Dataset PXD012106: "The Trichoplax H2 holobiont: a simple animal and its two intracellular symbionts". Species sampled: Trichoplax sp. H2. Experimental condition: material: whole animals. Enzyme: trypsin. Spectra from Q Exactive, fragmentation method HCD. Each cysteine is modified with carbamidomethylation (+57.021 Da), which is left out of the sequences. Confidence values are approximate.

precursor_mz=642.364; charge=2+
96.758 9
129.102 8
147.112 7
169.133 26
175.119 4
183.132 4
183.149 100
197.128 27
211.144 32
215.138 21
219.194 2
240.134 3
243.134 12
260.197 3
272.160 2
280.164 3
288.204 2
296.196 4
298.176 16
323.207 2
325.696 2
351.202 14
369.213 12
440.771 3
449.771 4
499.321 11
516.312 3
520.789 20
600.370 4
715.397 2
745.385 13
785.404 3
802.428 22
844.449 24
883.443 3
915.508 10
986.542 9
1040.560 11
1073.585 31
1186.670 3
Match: PISALSDTPAAIK
ID confidence: 0.99
PTMs: none; Chemical formula: C57H98N14O19; Calculated mass: 1282.7133 Da; Bonds covered: 10 of 12; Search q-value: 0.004; Protein match: Aminopeptidase (TRIADDRAFT_36517, B3S7T8); Protein positions: 374-386; Order not shown by the fragments: P9-A11
Peak labels: 129.102 (y1-18); 147.112 (y1); 183.149 (a2); 211.144 (b2); 240.134 (PAA internal); 260.197 (y2); 272.160 (ISA internal); 280.164 (b3-18); 298.176 (b3); 351.202 (b4-18); 369.213 (b4); 499.321 (y5); 600.370 (y6); 715.397 (y7); 785.404 (b8); 802.428 (y8); 915.508 (y9); 986.542 (y10); 1073.585 (y11); 1186.670 (y12)